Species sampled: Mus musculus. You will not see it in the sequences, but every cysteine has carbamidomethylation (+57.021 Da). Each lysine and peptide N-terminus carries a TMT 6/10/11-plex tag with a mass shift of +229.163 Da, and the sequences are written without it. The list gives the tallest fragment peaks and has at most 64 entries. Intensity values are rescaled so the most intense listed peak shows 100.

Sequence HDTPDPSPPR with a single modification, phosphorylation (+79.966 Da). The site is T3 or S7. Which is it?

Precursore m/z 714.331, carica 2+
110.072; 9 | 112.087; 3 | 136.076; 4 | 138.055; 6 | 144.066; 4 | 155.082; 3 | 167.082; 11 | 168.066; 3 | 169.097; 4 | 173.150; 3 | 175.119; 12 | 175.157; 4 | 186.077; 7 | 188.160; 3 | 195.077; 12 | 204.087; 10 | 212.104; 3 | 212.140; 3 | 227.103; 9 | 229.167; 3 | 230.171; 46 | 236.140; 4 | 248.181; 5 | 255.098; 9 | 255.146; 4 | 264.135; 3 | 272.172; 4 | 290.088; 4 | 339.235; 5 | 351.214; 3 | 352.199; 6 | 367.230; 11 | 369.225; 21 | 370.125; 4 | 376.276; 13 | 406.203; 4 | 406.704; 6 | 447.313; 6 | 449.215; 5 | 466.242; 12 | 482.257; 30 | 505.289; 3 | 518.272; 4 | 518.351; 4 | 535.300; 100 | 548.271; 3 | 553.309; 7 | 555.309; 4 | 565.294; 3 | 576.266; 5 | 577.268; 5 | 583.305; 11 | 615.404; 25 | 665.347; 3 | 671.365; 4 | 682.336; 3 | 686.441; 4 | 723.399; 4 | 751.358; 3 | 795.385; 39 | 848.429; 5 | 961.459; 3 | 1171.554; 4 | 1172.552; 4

The residue carrying it is S7: HDTPDPS(ph)PPR. Agreement with b3 at 583.305 and b5 at 795.385 is found for S7 but not for T3.

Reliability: 99%
Matched peaks: y5-H3PO4 (535.300), whole tag (230.171), b5 (795.385), b2 (482.257), y3 (369.225), y1 (175.119), b1 (367.230), b3 (583.305), Imm-H (110.072), y3-NH3 (352.199), a1 (339.235), y8-H3PO4 (848.429), a3 (555.309), y2-NH3 (255.146), y2 (272.172), y3-H2O (351.214), Imm-R-NH3 (112.087), p-H3PO4^2 (665.347), b7-H3PO4 (961.459), b3-H2O (565.294)